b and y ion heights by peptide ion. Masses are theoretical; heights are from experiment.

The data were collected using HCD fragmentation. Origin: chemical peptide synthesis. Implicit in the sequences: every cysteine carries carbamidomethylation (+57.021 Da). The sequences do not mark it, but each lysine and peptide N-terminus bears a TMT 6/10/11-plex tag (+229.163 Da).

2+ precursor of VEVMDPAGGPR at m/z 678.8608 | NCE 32
175.119 <500> <y1>
272.172 <200> <y2>
329.193 <100> <y3>
329.239 <1000> <b1>
386.215 <100> <y4>
458.281 <1500> <b2>
554.305 <9999> <y6>
557.350 <900> <b3>
688.390 <600> <b4>

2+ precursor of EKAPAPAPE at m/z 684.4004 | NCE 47
148.060 <400> <y1>
245.113 <9999> <y2>
316.150 <500> <y3>
359.213 <1800> <b1>
413.203 <300> <y4>
442.784 <2300> <b4++>
478.302 <4399> <b5++>
526.829 <400> <b6++>
562.347 <700> <b7++>
716.471 <4299> <b2>
787.508 <2800> <b3>
884.561 <900> <b4>
955.598 <1300> <b5>

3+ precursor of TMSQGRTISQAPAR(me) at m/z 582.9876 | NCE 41
189.135 <9999> <y1>
331.218 <1700> <b1>
357.224 <2400> <y3>
428.262 <2300> <y4>
445.739 <1899> <b6++>
462.258 <1999> <b2>
535.807 <500> <y10++>
549.290 <2099> <b3>
556.320 <1600> <y5>
596.321 <1300> <b9++>
643.352 <5400> <y6>
660.351 <3701> <b10++>
677.349 <1300> <b4>
695.869 <3000> <b11++>
708.872 <1000> <y13++>
734.370 <1600> <b5>
744.396 <1200> <b12++>
756.436 <1800> <y7>
779.914 <900> <b13++>
857.484 <2300> <y8>

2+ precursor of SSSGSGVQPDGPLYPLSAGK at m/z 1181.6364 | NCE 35
317.202 <1100> <b1>
376.276 <1600> <y1>
404.234 <1100> <b2>
433.297 <3000> <y2>
491.266 <1000> <b3>
504.334 <1899> <y3>
548.288 <800> <b4>
591.366 <3000> <y4>
635.320 <1400> <b5>
692.341 <3401> <b6>
704.450 <400> <y5>
791.410 <4499> <b7>
801.503 <9999> <y6>
919.468 <7099> <b8>
964.567 <1800> <y7>
1016.521 <200> <b9>
1077.651 <300> <y8>
1131.548 <3601> <b10>
1174.703 <600> <y9>
1188.569 <1000> <b11>
1231.725 <2500> <y10>
1285.622 <200> <b12>
1346.752 <200> <y11>
1398.706 <500> <b13>
1443.804 <1400> <y12>
1561.770 <500> <b14>

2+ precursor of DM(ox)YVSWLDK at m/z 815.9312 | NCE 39
345.197 <4799> <b1>
376.276 <9999> <y1>
491.303 <2199> <y2>
492.233 <700> <b2>
604.387 <1800> <y3>
655.296 <700> <b3>
754.364 <500> <b4>
790.466 <1400> <y4>
841.396 <300> <b5>
877.498 <2099> <y5>
976.567 <600> <y6>
1139.630 <400> <y7>

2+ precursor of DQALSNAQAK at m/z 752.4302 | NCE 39
345.197 <9999> <b1>
376.276 <7797> <y1>
447.313 <7201> <y2>
473.256 <7797> <b2>
516.306 <3501> <y8++>
544.293 <9599> <b3>
575.371 <3701> <y3>
646.409 <3501> <y4>
657.377 <6801> <b4>
744.409 <6298> <b5>
760.451 <2900> <y5>
847.484 <5600> <y6>
858.452 <4099> <b6>
929.489 <2900> <b7>
960.568 <2800> <y7>
1031.605 <1899> <y8>
1057.548 <2800> <b8>
1128.585 <1600> <b9>
1159.663 <1899> <y9>

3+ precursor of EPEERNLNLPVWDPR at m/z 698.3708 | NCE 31
175.119 <500> <y1>
272.172 <7402> <y2>
359.213 <600> <b1>
585.308 <200> <b3>
606.315 <200> <b8++>
662.857 <300> <b9++>
711.383 <200> <b10++>
760.917 <400> <b11++>
853.957 <200> <b12++>
911.470 <9999> <b13++>
1324.706 <200> <b9>

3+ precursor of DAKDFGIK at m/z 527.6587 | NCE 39
345.197 <3100> <b1>
376.276 <3798> <y1>
387.250 <700> <b3++>
416.234 <700> <b2>
444.763 <9999> <b4++>
489.360 <800> <y2>
518.297 <1100> <b5++>
546.381 <1999> <y3>
546.808 <2099> <b6++>
583.371 <700> <y6++>
603.350 <1100> <b7++>
618.889 <4499> <y7++>
693.450 <4599> <y4>
808.477 <900> <y5>
888.519 <700> <b4>

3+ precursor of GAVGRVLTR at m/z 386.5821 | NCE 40
175.119 <9999> <y1>
276.167 <2300> <y2>
287.192 <3000> <b1>
322.714 <100> <y5++>
335.714 <4499> <b5++>
351.224 <500> <y6++>
358.229 <9701> <b2>
385.248 <900> <b6++>
389.251 <3798> <y3>
400.759 <700> <y7++>
436.277 <600> <y8++>
441.790 <500> <b7++>
457.297 <3200> <b3>
488.319 <3401> <y4>
514.319 <1899> <b4>
644.420 <200> <y5>
800.510 <300> <y7>

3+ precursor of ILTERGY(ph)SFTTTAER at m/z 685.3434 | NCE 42
175.119 <9999> <y1>
304.162 <1000> <y2>
343.254 <3798> <b1>
375.199 <1600> <y3>
421.768 <1400> <b5++>
450.279 <600> <b6++>
456.338 <3000> <b2>
476.246 <1600> <y4>
557.386 <1800> <b3>
571.794 <700> <b7++>
577.294 <2500> <y5>
615.310 <1400> <b8++>
678.342 <3000> <y6>
684.801 <900> <y11++>
686.429 <1600> <b4>
688.844 <1300> <b9++>
739.368 <500> <b10++>
789.892 <300> <b11++>
799.846 <500> <y13++>
825.410 <800> <y7>
856.388 <700> <y14++>
912.442 <1700> <y8>
940.456 <700> <b14++>
1212.493 <1000> <y10>

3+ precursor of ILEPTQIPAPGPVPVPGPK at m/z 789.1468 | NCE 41
237.168 <400> <y2++>
314.205 <1300> <y4++>
343.254 <1700> <b1>
376.276 <1200> <y1>
456.338 <1400> <b2>
473.328 <2900> <y2>
530.350 <1500> <y3>
585.381 <5000> <b3>
587.363 <300> <y10++>
627.403 <9999> <y4>
682.434 <200> <b4>
726.471 <400> <y5>
823.524 <1700> <y6>
911.540 <2600> <b6>
1019.645 <100> <y8>
1024.624 <1000> <b7>
1173.719 <100> <y10>
1192.714 <200> <b9>

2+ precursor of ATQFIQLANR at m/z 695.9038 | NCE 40
175.119 <9999> <y1>
289.162 <1500> <y2>
301.207 <6899> <b1>
360.199 <1899> <y3>
402.255 <3100> <b2>
473.283 <1300> <y4>
530.314 <6801> <b3>
601.342 <1100> <y5>
677.382 <8197> <b4>
714.426 <1100> <y6>
790.466 <3401> <b5>
861.494 <1100> <y7>
918.525 <2700> <b6>
989.553 <700> <y8>
1031.609 <500> <b7>
1090.600 <1300> <y9>
1102.646 <200> <b8>

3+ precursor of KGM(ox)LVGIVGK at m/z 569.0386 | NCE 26
266.686 <400> <y3++>
294.218 <500> <b1++>
376.276 <1800> <y1>
396.246 <1400> <b3++>
433.297 <7001> <y2>
452.788 <3501> <b4++>
502.322 <9999> <b5++>
530.833 <3601> <b6++>
531.333 <1899> <y8++>
532.366 <7997> <y3>
587.375 <9799> <b7++>
636.909 <6699> <b8++>
645.450 <1600> <y4>
665.420 <900> <b9++>
702.471 <8197> <y5>
801.540 <1700> <y6>
914.624 <400> <y7>
1003.637 <300> <b5>